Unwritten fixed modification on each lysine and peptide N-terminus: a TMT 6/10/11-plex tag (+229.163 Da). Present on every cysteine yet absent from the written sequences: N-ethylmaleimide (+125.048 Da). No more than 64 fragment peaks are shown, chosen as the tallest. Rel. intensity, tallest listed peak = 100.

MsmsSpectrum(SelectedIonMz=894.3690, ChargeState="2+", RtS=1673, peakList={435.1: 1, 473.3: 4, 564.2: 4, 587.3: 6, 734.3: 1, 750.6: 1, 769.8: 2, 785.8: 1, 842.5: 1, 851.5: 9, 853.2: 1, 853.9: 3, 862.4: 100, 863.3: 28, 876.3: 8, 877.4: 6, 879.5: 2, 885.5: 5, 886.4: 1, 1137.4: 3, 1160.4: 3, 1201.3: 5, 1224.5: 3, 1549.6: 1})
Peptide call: GANDFM(ox)CDEMER
Conf.: 90%
Bond coverage: 4 of 11; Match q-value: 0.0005; Observed mass: 1786.723 Da; Stretches of unproven order: G1-D4, M6-D8, M10-R12
Assigned peaks: y(3)+ 435.1; y(4)+ 564.2; y(8)+ 1201.3; b(4)+ 587.3; b(5)+ 734.3; b(8)+ 1224.5; prec-H2O++ 885.5

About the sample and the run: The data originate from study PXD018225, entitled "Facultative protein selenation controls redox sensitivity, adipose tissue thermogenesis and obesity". The sample was taken from Mus musculus. The proteins had been digested by trypsin. Setup: LTQ Orbitrap Velos, CID. Fragments were measured at unit resolution, so match them within 0.5 m/z.